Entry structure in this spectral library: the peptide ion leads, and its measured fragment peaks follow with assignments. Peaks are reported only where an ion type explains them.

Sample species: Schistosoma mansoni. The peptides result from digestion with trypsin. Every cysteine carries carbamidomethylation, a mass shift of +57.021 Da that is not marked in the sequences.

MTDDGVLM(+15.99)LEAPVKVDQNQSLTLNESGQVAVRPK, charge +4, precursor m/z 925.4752
272.124	103	DGV internal
288.083	89	DDG internal
325.224	68	PVK internal
330.112	44	b3-H2O
332.110	86	TDD internal
348.123	40	b3
360.195	25	VLM(+15.99) internal
374.212	28	LM(+15.99)L internal
387.151	104	DDGV internal
389.130	48	TDDG internal
390.170	67	M(+15.99)LE internal
396.259	29	APVK internal
400.267	218	y3
463.151	84	b4
499.336	80	y4
502.160	41	b5-H2O
503.254	46	LM(+15.99)LE internal
520.173	60	b5
570.374	371	y5
591.246	109	a6
601.228	50	b6-H2O
619.243	44	b6
669.440	321	y6
714.308	28	b7-H2O
797.498	41	y7
854.524	456	y8
879.357	27	b8
909.475	34	prec-CH4SO++++
941.555	630	y9
1052.585	31	y10-H2O
1070.594	263	y10
1167.605	102	y11-NH3
1184.637	999	y11
1297.723	394	y12
1381.742	57	y13-NH3
1398.769	699	y13
1511.870	45	y14
1598.878	79	y15
1969.062	43	y18
Estimated probability: 0.99

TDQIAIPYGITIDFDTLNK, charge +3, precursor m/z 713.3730
157.133	37	IA-CO internal
171.113	43	GI internal
185.129	81	IA internal
187.144	471	IT-CO internal
189.088	34	a2
197.129	61	IT-H2O internal
215.139	199	IT internal
217.082	230	b2
229.119	36	ID internal
233.128	422	PY-CO internal
242.150	54	QI internal
244.093	145	DQ internal
244.130	66	y2-NH3
261.123	237	PY internal
261.156	344	y2
263.102	50	DF internal
312.154	34	TID-H2O internal
313.186	56	QIA internal
318.145	414	PYG internal
330.166	69	TID internal
345.141	496	b3
374.239	82	y3
378.131	47	DFD internal
428.212	38	DQIA internal
431.229	142	IPYG internal
440.217	38	b4-H2O
458.225	62	b4
475.288	100	y4
479.178	126	DFDT internal
511.250	68	b5-H2O
529.261	411	b5
590.314	84	y5
624.333	45	b6-H2O
642.344	238	b6
737.381	420	y6
852.410	999	y7
965.493	514	y8
1066.539	616	y9
1236.636	280	y11
Estimated probability: 0.99